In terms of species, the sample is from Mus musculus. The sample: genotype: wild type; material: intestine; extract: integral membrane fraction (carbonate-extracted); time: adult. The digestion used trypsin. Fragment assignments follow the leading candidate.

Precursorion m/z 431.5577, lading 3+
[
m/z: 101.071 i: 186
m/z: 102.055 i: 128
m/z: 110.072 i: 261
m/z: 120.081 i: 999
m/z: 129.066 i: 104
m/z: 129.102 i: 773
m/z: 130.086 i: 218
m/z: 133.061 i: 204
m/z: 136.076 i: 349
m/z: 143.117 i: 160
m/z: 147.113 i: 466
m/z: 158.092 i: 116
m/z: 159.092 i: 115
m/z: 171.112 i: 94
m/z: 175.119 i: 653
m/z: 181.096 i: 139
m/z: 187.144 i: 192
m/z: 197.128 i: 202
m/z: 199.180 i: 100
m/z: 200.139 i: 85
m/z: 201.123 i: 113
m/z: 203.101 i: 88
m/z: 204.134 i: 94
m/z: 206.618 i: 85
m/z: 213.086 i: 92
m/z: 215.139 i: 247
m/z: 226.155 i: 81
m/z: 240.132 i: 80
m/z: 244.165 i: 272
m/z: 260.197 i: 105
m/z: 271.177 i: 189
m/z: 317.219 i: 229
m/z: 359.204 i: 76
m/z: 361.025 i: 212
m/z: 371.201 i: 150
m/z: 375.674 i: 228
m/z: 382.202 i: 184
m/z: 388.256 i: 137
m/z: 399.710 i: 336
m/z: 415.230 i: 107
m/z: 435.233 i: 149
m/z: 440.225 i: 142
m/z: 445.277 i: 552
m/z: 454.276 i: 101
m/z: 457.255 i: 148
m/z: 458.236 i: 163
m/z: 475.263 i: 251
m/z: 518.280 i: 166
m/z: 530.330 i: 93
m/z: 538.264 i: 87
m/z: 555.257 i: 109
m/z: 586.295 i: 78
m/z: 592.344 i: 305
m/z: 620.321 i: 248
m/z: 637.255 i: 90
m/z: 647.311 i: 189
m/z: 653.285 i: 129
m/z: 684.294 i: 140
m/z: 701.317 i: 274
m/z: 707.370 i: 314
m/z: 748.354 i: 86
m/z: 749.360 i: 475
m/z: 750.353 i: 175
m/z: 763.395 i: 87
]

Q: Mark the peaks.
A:
101.071: imm. Q
120.081: b3-H2O++
129.102: y1-H2O
130.086: y1-NH3
147.113: y1
200.139: b2
240.132: b3-NH3
260.197: y2
317.219: y3
371.201: b5
388.256: y4
440.225: b6-H2O
445.277: y5
458.236: b6
538.264: y12-H2O++
586.295: b7
592.344: y6
684.294: b8-NH3
701.317: b8
707.370: y7

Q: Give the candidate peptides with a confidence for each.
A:
1. KAGGGSQDFGAGLK, high

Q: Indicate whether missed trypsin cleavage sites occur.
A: n = 1; after K1.

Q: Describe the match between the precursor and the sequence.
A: Theoretical m/z = 431.5580, thus error = -0.6 ppm.

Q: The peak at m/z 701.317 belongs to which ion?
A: m/z 701.317 is labelled b8, which refers to the first 8 residues (KAGGGSQD), charge 1+.